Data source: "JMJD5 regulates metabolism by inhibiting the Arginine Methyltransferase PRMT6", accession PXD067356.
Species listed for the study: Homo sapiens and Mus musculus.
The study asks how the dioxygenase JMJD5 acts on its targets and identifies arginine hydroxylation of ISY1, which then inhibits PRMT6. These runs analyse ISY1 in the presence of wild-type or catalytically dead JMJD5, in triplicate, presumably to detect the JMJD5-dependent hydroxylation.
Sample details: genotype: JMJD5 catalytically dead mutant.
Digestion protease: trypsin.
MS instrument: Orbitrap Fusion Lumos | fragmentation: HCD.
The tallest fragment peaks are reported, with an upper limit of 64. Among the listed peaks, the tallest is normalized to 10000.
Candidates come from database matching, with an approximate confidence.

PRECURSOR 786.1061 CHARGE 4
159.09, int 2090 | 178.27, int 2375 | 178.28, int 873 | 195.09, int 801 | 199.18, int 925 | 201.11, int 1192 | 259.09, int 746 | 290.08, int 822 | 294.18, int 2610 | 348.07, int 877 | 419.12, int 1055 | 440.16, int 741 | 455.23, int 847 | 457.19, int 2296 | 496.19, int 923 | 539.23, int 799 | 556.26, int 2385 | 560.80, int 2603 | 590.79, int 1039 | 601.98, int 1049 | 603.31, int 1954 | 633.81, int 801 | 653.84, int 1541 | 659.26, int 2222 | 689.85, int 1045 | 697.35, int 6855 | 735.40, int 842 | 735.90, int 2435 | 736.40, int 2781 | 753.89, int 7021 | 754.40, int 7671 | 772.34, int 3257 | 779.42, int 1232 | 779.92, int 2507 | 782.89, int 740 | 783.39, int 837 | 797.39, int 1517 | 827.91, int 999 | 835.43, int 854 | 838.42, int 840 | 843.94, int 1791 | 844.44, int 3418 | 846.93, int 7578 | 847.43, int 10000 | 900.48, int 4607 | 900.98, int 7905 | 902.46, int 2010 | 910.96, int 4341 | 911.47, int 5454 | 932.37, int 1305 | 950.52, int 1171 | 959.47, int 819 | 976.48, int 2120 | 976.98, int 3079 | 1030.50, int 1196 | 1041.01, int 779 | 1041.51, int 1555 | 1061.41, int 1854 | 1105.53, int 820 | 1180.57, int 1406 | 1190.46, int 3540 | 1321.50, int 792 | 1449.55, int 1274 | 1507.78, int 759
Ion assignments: 560.80 y8^2+; 653.84 y10^2+; 697.35 y11^2+; 753.89 y12^2+; 846.93 y13^2+; 910.96 y14^2+; 976.48 y15^2+; 1041.01 y16^2+; 1105.53 y17^2+; 195.09 b2; 496.19 b4; 659.26 b5; 772.34 b6; 932.37 b7; 1061.41 b8; 1190.46 b9; 1321.50 b10; 1449.55 b11; 838.42 y13-NH3^2+; 902.46 y14-NH3^2+; 419.12 int(C[Carbamidomethyl]EE); 159.09 immonium W; 754.40 y12^2+ isotope; 847.43 y13^2+ isotope; 911.47 y14^2+ isotope; 976.98 y15^2+ isotope; 1041.51 y16^2+ isotope
Putative peptide: GHWDYLC[Carbamidomethyl]EEMQWLSADFAQERRWK, probability 99%
Modifications: carbamidomethylation on C7
Elemental formula: C141H197N39O40S2
Theoretical neutral mass: 3140.4021 Da
Error: -2.2 ppm
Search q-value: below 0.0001
Observed mass: 3140.395 Da